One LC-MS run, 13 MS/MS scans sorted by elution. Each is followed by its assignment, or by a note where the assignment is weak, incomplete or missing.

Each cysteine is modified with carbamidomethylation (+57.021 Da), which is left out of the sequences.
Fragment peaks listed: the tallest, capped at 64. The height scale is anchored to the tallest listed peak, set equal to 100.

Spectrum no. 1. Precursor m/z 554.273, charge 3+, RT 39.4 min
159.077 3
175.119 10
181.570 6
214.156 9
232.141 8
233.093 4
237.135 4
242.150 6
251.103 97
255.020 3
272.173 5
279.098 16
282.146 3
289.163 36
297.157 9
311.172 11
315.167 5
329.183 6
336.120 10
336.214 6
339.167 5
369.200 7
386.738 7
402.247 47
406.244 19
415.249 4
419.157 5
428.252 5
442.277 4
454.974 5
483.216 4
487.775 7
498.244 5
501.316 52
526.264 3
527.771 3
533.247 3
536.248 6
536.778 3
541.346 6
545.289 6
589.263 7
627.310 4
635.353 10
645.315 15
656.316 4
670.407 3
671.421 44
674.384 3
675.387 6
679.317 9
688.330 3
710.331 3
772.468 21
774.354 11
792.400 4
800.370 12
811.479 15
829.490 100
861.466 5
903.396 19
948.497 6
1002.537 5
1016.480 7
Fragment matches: 175.119 [y1 +R]; 232.141 [y2 +G]; 369.200 [y3 +H]; 498.244 [y4 +E]; 774.354 [y6 +EF]; 903.396 [y7 +E]; 710.331 [y12²⁺]; 242.150 [b2 +K[Acetyl]A]; 526.264 [b5-H2O]; 627.310 [b6-H2O]; 214.156 [a2]
Best candidate: K[Acetyl]ATSNTLEEFEHGR
Confidence: highly likely, 90%
Other possibilities: none found
PTMs: acetylation on K1; Intensity explained: 11%; Source protein: Fatty acid synthase subunit alpha (FAS2, P19097); Position in protein: 1347-1360; Measured neutral mass: 1659.797 Da

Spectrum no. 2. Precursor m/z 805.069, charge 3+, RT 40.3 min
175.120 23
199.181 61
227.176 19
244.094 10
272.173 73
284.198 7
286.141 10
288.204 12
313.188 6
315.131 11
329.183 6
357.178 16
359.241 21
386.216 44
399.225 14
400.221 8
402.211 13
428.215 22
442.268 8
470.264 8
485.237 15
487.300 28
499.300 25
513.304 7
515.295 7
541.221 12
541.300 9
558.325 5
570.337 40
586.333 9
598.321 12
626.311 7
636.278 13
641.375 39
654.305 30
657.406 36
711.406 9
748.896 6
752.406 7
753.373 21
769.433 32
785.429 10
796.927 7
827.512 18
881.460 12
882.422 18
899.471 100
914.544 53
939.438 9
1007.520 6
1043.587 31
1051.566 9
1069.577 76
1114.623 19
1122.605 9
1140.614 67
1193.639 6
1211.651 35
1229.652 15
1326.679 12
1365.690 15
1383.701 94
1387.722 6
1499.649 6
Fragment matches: 175.120 [y1 +R]; 288.204 [y2 +L]; 359.241 [y3 +A]; 487.300 [y4 +Q]; 657.406 [y5 +K[Acetyl]]; 827.512 [y6 +K[Acetyl]]; 914.544 [y7 +S]; 1043.587 [y8 +E]; 1114.623 [y9 +A]; 1229.652 [y10 +D]; 1387.722 [y12 +GT]; 541.221 [b6]; 654.305 [b7 +I]; 753.373 [b8 +V]; 882.422 [b9 +E]; 939.438 [b10 +G]; 1499.649 [b16]; 1211.651 [y10-H2O]; 626.311 [a7]; 284.198 [int(AIV)]; 286.141 [int(VEG)]; 313.188 [int(QAL)]; 329.183 [int(SGAI)]; 399.225 [int(IVEG)]
Best candidate: MGHSGAIVEGSGTDAESK[Acetyl]K[Acetyl]QALR
Confidence: highly likely, 90%
Other possibilities: none found
PTMs: acetylation on K18 and acetylation on K19; Intensity explained: 32%; Source protein: Succinate--CoA ligase [ADP-forming] subunit alpha, mitochondrial (LSC1, P53598); Position in protein: 282-304; Measured neutral mass: 2412.185 Da

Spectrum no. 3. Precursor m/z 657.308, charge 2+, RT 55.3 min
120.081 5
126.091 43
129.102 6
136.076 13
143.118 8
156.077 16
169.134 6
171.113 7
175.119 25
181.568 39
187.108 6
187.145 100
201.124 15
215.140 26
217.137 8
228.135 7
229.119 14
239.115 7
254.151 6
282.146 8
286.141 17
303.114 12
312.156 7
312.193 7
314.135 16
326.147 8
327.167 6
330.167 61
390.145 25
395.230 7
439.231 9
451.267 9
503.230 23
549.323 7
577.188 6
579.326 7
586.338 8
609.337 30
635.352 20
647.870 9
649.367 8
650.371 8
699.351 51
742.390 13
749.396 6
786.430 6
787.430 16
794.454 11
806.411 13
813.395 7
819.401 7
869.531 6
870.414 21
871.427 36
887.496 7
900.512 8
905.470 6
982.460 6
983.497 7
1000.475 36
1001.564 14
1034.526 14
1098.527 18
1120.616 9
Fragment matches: 175.119 [y1 +R]; 451.267 [y3 +YL]; 579.326 [y4 +Q]; 742.390 [y5 +Y]; 871.427 [y6 +E]; 1000.475 [y7 +E]; 314.135 [b3 +[Acetyl]-GDV]; 982.460 [y7-H2O]; 286.141 [a3]; 136.076 [imm(Y)]
Best candidate: [Acetyl]-GDVEEYQYLR
Confidence: more likely than not, 80%
Other possibilities: something unlisted (less likely, 20%)
Measured neutral mass: 1312.601 Da

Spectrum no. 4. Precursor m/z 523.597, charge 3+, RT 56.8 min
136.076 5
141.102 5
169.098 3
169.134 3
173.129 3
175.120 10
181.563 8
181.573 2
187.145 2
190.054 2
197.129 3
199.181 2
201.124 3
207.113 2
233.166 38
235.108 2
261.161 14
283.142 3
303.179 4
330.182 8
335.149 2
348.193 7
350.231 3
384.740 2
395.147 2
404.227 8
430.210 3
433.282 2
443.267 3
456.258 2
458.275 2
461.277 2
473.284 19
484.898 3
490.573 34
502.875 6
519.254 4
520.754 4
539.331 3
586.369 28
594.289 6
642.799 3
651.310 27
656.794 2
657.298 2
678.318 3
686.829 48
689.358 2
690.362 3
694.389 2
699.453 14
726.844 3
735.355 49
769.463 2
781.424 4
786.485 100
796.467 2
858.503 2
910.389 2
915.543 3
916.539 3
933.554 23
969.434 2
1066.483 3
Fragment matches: 175.120 [y1 +R]; 404.227 [y3 +QT]; 519.254 [y4 +D]; 689.358 [y6 +GL]; 520.754 [y9²⁺ +ISE[Cation:Na]]; 594.289 [y10²⁺ +F]; 651.310 [y11²⁺ +N]; 686.829 [y12²⁺ +A]; 735.355 [y13²⁺ +P]; 490.573 [y13³⁺]; 197.129 [b2 +VP]; 910.389 [y8-NH3]; 642.799 [y11-NH3²⁺]; 678.318 [y12-NH3²⁺]; 726.844 [y13-NH3²⁺]; 169.134 [a2]; 283.142 [int(PAN)]; 330.182 [int(FIS-H2O)]; 348.193 [int(FIS)]; 430.210 [int(PANF)]
Best candidate: VPANFISEGLDQTR and a sodium ion in place of a proton (+21.982 Da), position not fixed by the fragments
Confidence: highly likely, 90%
Other possibilities: none found
Source protein: Isoleucine--tRNA ligase, cytoplasmic (ILS1, P09436); Position in protein: 554-567; Measured neutral mass: 1567.769 Da

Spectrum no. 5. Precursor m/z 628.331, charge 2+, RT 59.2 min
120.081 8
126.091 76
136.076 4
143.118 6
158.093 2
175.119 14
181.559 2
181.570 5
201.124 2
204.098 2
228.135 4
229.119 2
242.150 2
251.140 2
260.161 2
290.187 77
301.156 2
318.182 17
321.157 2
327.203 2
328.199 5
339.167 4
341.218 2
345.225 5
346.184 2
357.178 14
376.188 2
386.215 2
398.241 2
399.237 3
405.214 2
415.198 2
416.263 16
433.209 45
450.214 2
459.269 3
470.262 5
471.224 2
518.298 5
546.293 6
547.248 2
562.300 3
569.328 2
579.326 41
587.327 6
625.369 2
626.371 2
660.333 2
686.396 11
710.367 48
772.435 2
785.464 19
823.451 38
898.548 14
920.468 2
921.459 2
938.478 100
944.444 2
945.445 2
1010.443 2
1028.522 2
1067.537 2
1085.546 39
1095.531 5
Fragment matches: 175.119 [y1 +R]; 345.225 [y2 +K[Acetyl]]; 416.263 [y3 +A]; 579.326 [y4 +Y]; 710.367 [y5 +M]; 823.451 [y6 +L]; 938.478 [y7 +D]; 1085.546 [y8 +F]; 318.182 [b2 +K[Acetyl]F]; 433.209 [b3 +D]; 546.293 [b4 +L]; 339.167 [b5²⁺ +M]; 158.093 [y1-NH3]; 328.199 [y2-NH3]; 399.237 [y3-NH3]; 562.300 [y4-NH3]; 920.468 [y7-H2O]; 921.459 [y7-NH3]; 1067.537 [y8-H2O]; 301.156 [b2-NH3]; 415.198 [b3-H2O]; 143.118 [a1]; 290.187 [a2]; 405.214 [a3]; 518.298 [a4]; 201.124 [int(DL-CO)]; 229.119 [int(DL)]; 242.150 [int(AK[Acetyl])]; 376.188 [int(FDL)]; 120.081 [imm(F)]; 126.091 [imm(K(ac)-NH3)]; 136.076 [imm(Y)]
Best candidate: K[Acetyl]FDLMYAK[Acetyl]R
Confidence: highly likely, 90%
Other possibilities: none found
PTMs: acetylation on K1 and acetylation on K8; Intensity explained: 82%; Measured neutral mass: 1254.647 Da

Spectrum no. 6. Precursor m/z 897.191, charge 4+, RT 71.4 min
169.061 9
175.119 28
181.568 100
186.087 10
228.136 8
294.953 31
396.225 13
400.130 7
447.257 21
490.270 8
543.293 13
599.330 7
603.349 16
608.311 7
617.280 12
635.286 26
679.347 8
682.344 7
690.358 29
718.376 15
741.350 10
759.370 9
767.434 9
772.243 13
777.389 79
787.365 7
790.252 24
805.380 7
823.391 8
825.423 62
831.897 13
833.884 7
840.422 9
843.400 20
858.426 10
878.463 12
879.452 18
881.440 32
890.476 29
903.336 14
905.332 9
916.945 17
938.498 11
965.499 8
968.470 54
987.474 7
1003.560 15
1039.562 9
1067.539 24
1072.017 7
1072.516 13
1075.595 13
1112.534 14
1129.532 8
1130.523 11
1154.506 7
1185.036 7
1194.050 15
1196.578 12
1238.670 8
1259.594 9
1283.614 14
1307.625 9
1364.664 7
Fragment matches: 175.119 [y1 +R]; 599.330 [y5]; 825.423 [y7 +PE]; 938.498 [y8 +I]; 1039.562 [y9 +T]; 831.897 [y15²⁺]; 916.945 [y16²⁺ +K[Acetyl]]; 1072.017 [y18²⁺ +FY]; 1129.532 [y19²⁺ +D]; 1194.050 [y20²⁺ +E]; 1307.625 [y22²⁺ +NI]; 186.087 [b2 +GQ]; 759.370 [b8]; 858.426 [b9 +V]; 823.391 [y15-NH3²⁺]; 1185.036 [y20-H2O²⁺]; 169.061 [b2-NH3]; 741.350 [b8-H2O]; 840.422 [b9-H2O]; 1067.539 [b11-H2O]; 1072.516 [y18²⁺ 13C]
Best candidate: GQTTVSANVLNIEDFYK[Acetyl]NADDAHTIPESHLSR via the M+1 peak
Confidence: highly likely, 90%
Other possibilities: none found
PTMs: acetylation on K17; Intensity explained: 27%; Source protein: Glycerol uptake/efflux facilitator protein (FPS1, P23900); Position in protein: 145-176; Measured neutral mass: 3584.735 Da (M+1 peak)

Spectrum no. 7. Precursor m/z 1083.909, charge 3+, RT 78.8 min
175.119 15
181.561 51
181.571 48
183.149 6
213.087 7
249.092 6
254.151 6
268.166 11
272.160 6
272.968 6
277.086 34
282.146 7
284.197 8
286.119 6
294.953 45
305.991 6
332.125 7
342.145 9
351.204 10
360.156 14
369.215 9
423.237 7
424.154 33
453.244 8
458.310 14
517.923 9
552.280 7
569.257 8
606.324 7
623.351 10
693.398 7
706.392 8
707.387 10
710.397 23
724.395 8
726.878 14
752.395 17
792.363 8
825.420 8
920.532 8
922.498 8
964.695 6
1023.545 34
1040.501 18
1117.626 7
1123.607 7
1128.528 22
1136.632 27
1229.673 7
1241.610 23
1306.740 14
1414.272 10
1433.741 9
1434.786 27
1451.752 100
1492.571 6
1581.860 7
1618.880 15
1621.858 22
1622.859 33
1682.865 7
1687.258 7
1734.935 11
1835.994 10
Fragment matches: 175.119 [y1 +R]; 458.310 [y4 +VIA]; 710.397 [y6 +HD]; 825.420 [y7 +D]; 1128.528 [y10 +SSE]; 1241.610 [y11 +L]; 1451.752 [y13 +PI]; 1621.858 [y14 +K[Acetyl]]; 1734.935 [y15 +I]; 1835.994 [y16 +T]; 1229.673 [y21²⁺]; 277.086 [b2 +M[Oxidation]E]; 424.154 [b3 +F]; 792.363 [b7]; 1433.741 [y13-H2O]; 213.087 [b2-CH4SO]; 360.156 [b3-CH4SO]; 249.092 [a2]; 254.151 [int(GLT-H2O)]; 268.166 [int(PGL)]; 272.160 [int(GLT)]; 284.197 [int(VIA)]; 369.215 [int(PGLT)]; 453.244 [int(PVQQ)]; 623.351 [int(PVQQK[Acetyl])]; 1622.859 [y14 13C]
Best candidate: M[Oxidation]EFPGLTPVQQK[Acetyl]TIK[Acetyl]PILSSEDHDVIAR
Confidence: less likely, 35%
Other possibilities: something unlisted (more likely than not, 65%)
Measured neutral mass: 3248.705 Da

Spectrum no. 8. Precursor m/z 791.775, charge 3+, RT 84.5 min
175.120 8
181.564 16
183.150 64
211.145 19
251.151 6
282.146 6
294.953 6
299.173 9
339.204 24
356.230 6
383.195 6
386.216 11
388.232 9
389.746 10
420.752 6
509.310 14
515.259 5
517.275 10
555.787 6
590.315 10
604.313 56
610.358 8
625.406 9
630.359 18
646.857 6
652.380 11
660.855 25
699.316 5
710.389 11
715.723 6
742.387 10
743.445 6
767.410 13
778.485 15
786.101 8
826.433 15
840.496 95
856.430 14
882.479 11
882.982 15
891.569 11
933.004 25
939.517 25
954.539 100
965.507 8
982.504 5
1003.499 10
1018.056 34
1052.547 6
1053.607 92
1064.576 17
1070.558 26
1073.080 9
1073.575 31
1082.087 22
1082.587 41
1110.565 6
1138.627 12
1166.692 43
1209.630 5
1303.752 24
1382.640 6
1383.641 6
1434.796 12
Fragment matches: 175.120 [y1 +R]; 388.232 [y3 +NV]; 517.275 [y4 +E]; 630.359 [y5 +I]; 743.445 [y6 +I]; 840.496 [y7 +P]; 420.752 [y7²⁺]; 954.539 [y8 +N]; 1053.607 [y9 +V]; 1166.692 [y10 +L]; 1303.752 [y11 +H]; 652.380 [y11²⁺]; 1434.796 [y12 +M]; 882.479 [y15²⁺ +SEI]; 933.004 [y16²⁺ +T]; 1018.056 [y17²⁺ +K[Acetyl]]; 1082.087 [y18²⁺ +Q]; 1138.627 [y19²⁺ +I]; 211.145 [b2 +PI]; 339.204 [b3 +Q]; 509.310 [b4 +K[Acetyl]]; 610.358 [b5 +T]; 826.433 [b7 +SE]; 939.517 [b8 +I]; 1070.558 [b9 +M]; 604.313 [b10²⁺ +H]; 660.855 [b11²⁺ +L]; 710.389 [b12²⁺ +V]; 767.410 [b13²⁺ +N]; 1073.080 [y18-H2O²⁺]; 1073.575 [y18-NH3²⁺]; 1052.547 [b9-H2O]; 183.150 [a2]; 786.101 [precursor-NH3³⁺]; 251.151 [int(HL)]; 299.173 [int(QK[Acetyl])]; 882.982 [y15²⁺ 13C]; 1082.587 [y18²⁺ 13C]
Best candidate: PIQK[Acetyl]TSEIMHLVNPIIENVR
Confidence: almost certain, 99%
Other possibilities: none found
PTMs: acetylation on K4; Intensity explained: 81%; Source protein: Histidine biosynthesis trifunctional protein (HIS4, P00815); Position in protein: 377-396; Measured neutral mass: 2372.303 Da

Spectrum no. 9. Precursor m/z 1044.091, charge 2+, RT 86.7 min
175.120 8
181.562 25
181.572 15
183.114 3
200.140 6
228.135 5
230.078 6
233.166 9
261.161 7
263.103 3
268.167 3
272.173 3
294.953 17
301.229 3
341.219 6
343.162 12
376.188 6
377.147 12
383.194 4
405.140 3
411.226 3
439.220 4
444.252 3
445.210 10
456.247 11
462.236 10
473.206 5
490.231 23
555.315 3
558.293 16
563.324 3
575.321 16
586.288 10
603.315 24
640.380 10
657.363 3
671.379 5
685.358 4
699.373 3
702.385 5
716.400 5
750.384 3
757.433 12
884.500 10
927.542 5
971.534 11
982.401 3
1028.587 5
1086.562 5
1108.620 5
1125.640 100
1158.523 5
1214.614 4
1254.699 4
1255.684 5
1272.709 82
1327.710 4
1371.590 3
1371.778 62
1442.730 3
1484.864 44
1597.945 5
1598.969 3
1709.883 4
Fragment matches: 175.120 [y1 +R]; 757.433 [y7]; 927.542 [y8 +K[Acetyl]]; 1028.587 [y9 +T]; 1125.640 [y10 +P]; 563.324 [y10²⁺]; 1272.709 [y11 +F]; 1371.778 [y12 +V]; 1484.864 [y13 +I]; 1597.945 [y14 +I]; 261.161 [b2 +LF]; 376.188 [b3 +D]; 490.231 [b4 +N]; 603.315 [b5 +I]; 716.400 [b6 +I]; 1108.620 [y10-NH3]; 1254.699 [y11-H2O]; 1255.684 [y11-NH3]; 473.206 [b4-NH3]; 586.288 [b5-NH3]; 699.373 [b6-NH3]; 657.363 [b11-NH3²⁺]; 233.166 [a2]; 462.236 [a4]; 575.321 [a5]; 200.140 [int(NI-CO)]; 228.135 [int(NI)]; 230.078 [int(DN)]; 263.103 [int(FD)]; 341.219 [int(NII)]; 343.162 [int(DNI)]; 377.147 [int(FDN)]; 456.247 [int(DNII)]
Best candidate: LFDNIIVFPTK[Acetyl]GGK[Acetyl]NLAR
Confidence: highly likely, 90%
Other possibilities: none found
PTMs: acetylation on K11 and acetylation on K14; Intensity explained: 73%; Source protein: Dolichyl-diphosphooligosaccharide--protein glycosyltransferase subunit WBP1 (WBP1, P33767); Position in protein: 75-92; Measured neutral mass: 2086.167 Da

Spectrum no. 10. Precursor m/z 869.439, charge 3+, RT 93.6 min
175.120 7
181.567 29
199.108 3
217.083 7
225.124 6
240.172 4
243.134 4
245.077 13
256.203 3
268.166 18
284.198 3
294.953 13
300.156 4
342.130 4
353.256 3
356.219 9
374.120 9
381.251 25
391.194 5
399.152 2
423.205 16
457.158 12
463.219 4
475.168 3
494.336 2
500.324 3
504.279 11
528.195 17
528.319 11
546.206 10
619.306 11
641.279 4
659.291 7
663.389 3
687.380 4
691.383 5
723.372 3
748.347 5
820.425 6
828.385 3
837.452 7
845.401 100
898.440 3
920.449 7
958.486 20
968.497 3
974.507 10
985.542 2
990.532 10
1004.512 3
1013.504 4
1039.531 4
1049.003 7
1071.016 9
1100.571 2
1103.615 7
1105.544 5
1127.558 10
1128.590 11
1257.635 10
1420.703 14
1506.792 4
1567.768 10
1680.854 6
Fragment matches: 175.120 [y1 +R]; 391.194 [y3 +SE]; 504.279 [y4 +I]; 619.306 [y5 +D]; 748.347 [y6 +E]; 845.401 [y7 +P]; 423.205 [y7²⁺]; 958.486 [y8 +L]; 1128.590 [y9 +K[Acetyl]]; 1257.635 [y10 +E]; 1420.703 [y11 +Y]; 1567.768 [y12 +F]; 1680.854 [y13 +L]; 974.507 [y15²⁺ +PK[Acetyl]]; 245.077 [b2 +DE]; 374.120 [b3 +E]; 475.168 [b4 +T]; 546.206 [b5 +A]; 659.291 [b6 +L]; 1039.531 [b9 +PK[Acetyl]L]; 457.158 [b4-H2O]; 528.195 [b5-H2O]; 641.279 [b6-H2O]; 217.083 [a2]; 240.172 [int(PK[Acetyl]-CO)]; 256.203 [int(K[Acetyl]L-CO)]; 268.166 [int(PK[Acetyl])]; 284.198 [int(K[Acetyl]L)]; 300.156 [int(EK[Acetyl])]; 342.130 [int(PED)]; 381.251 [int(LPK[Acetyl])]; 463.219 [int(YEK[Acetyl])]; 494.336 [int(LPK[Acetyl]L)]; 528.319 [int(PK[Acetyl]LF)]; 691.383 [int(PK[Acetyl]LFY)]; 820.425 [int(PK[Acetyl]LFYE)]
Best candidate: DEETALPK[Acetyl]LFYEK[Acetyl]LPEDISER
Confidence: highly likely, 90%
Other possibilities: none found
PTMs: acetylation on K8 and acetylation on K13; Intensity explained: 71%; Source protein: Uracil phosphoribosyltransferase (FUR1, P18562); Position in protein: 111-131; Measured neutral mass: 2605.295 Da

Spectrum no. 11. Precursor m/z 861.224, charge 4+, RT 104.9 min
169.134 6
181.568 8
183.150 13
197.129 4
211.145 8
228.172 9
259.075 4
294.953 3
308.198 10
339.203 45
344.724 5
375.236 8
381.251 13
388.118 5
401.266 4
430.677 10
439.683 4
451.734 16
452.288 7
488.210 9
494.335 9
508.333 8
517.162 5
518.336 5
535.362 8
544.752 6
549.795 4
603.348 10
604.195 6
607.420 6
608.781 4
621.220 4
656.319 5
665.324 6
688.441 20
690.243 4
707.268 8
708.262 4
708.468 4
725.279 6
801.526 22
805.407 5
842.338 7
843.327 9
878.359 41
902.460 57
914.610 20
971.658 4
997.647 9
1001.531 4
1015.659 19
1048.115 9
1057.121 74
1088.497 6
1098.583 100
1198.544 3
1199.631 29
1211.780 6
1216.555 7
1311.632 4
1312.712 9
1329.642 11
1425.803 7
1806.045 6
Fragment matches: 375.236 [y3 +ISR]; 603.348 [y5 +ID]; 805.407 [y7 +SD]; 902.460 [y8 +P]; 451.734 [y8²⁺]; 1001.531 [y9 +V]; 1098.583 [y10 +P]; 549.795 [y10²⁺]; 1199.631 [y11 +T]; 1312.712 [y12 +L]; 1425.803 [y13 +L]; 1806.045 [y16 +PLK[Acetyl]]; 1057.121 [y19²⁺ +PPL]; 621.220 [b5]; 878.359 [b7 +SK[Acetyl]]; 439.683 [b7²⁺]; 488.210 [b8²⁺ +P]; 1088.497 [b9 +L]; 544.752 [b9²⁺]; 1216.555 [b10 +Q]; 608.781 [b10²⁺]; 1329.642 [b11 +I]; 665.324 [b11²⁺]; 1048.115 [y19-H2O²⁺]; 259.075 [b2-NH3]; 388.118 [b3-NH3]; 517.162 [b4-NH3]; 604.195 [b5-NH3]; 690.243 [b6-H2O]; 430.677 [b7-H2O²⁺]; 1198.544 [b10-H2O]; 1311.632 [b11-H2O]; 656.319 [b11-H2O²⁺]; 169.134 [int(PV-CO)]; 183.150 [int(PL-CO)]; 197.129 [int(PV)]; 211.145 [int(PL)]; 308.198 [int(IPP)]; 339.203 [int(PLQ)]; 381.251 [int(K[Acetyl]PL)]; 452.288 [int(PLQI)]; 494.335 [int(LPLK[Acetyl])]; 518.336 [int(PPLPL)]; 607.420 [int(PLK[Acetyl]LL)]; 688.441 [int(PPLPLK[Acetyl])]; 708.468 [int(PLK[Acetyl]LLT)]
Best candidate: QM[Oxidation]EESSK[Acetyl]PLQIPPLPLK[Acetyl]LLTPVPSDIDISR
Confidence: highly likely, 90%
Other possibilities: none found
PTMs: oxidation on M2, acetylation on K7 and acetylation on K17; Intensity explained: 80%; Source protein: C-1-tetrahydrofolate synthase, cytoplasmic (ADE3, P07245); Position in protein: 299-328; Measured neutral mass: 3440.867 Da

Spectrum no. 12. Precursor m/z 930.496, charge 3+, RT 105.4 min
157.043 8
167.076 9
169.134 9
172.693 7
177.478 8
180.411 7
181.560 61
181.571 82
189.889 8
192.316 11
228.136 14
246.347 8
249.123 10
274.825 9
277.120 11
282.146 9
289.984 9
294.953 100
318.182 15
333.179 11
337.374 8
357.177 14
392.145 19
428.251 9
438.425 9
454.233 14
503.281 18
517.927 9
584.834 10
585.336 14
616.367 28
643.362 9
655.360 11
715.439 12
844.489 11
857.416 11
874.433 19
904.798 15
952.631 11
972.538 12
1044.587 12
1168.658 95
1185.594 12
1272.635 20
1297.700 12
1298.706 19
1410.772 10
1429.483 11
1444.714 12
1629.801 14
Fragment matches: 333.179 [y3 +DAK]; 503.281 [y4 +K[Acetyl]]; 616.367 [y5 +L]; 715.439 [y6 +V]; 972.538 [y8 +EQ]; 1168.658 [y10 +PV]; 584.834 [y10²⁺]; 1297.700 [y11 +E]; 1410.772 [y12 +L]; 277.120 [b2 +FE]; 392.145 [b3 +D]; 874.433 [b8]; 857.416 [b8-NH3]; 249.123 [a2]; 357.177 [int(VEQ)]; 454.233 [int(PVEQ)]; 585.336 [y10²⁺ 13C]; 1298.706 [y11 13C]
Best candidate: FEDLNAALFK[Acetyl]STLEPVEQVLK[Acetyl]DAK
Confidence: less likely, 35%
Other possibilities: something unlisted (more likely than not, 65%)
Measured neutral mass: 2788.466 Da

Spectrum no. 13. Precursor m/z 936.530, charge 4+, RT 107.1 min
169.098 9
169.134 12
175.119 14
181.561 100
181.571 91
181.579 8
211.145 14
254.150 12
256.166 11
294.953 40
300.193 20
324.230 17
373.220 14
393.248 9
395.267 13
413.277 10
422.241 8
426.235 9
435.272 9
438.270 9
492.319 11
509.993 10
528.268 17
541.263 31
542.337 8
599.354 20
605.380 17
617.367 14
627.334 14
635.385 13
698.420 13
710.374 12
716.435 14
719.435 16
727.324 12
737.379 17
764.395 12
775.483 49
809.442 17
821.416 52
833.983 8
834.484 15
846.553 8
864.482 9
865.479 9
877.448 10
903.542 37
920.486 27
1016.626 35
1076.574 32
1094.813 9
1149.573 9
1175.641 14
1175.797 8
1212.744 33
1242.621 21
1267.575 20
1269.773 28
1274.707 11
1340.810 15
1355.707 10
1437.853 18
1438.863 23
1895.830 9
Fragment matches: 175.119 [y1 +R]; 435.272 [y3 +FI]; 605.380 [y4 +K[Acetyl]]; 775.483 [y6 +GI]; 903.542 [y7 +Q]; 1016.626 [y8 +I]; 1212.744 [y10 +PV]; 1269.773 [y11 +G]; 635.385 [y11²⁺]; 1340.810 [y12 +A]; 1437.853 [y13 +P]; 719.435 [y13²⁺]; 300.193 [b3 +SVI]; 413.277 [b4 +L]; 617.367 [b6 +FG]; 716.435 [b7 +V]; 169.098 [b2-H2O]; 395.267 [b4-H2O]; 542.337 [b5-H2O]; 599.354 [b6-H2O]; 698.420 [b7-H2O]; 254.150 [int(GVP)]; 324.230 [int(PLI)]; 422.241 [int(PAGPV)]; 426.235 [int(PGTK[Acetyl])]; 438.270 [int(PVIQ)]; 541.263 [int(PGTK[Acetyl]D)]; 1438.863 [y13 13C]
Best candidate: SVILFGVPLIPGTK[Acetyl]DPVGTAADDPAGPVIQGIK[Acetyl]FIR
Confidence: less likely, 35%
Other possibilities: something unlisted (more likely than not, 65%)
Measured neutral mass: 3742.091 Da

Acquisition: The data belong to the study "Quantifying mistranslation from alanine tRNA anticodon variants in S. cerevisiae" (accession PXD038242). Material from Saccharomyces cerevisiae was analysed. Sample details: material: cells; medium: medium lacking leucine and uracil. Protein digestion was performed with trypsin. Precursors were fragmented using HCD; instrument: Orbitrap Eclipse.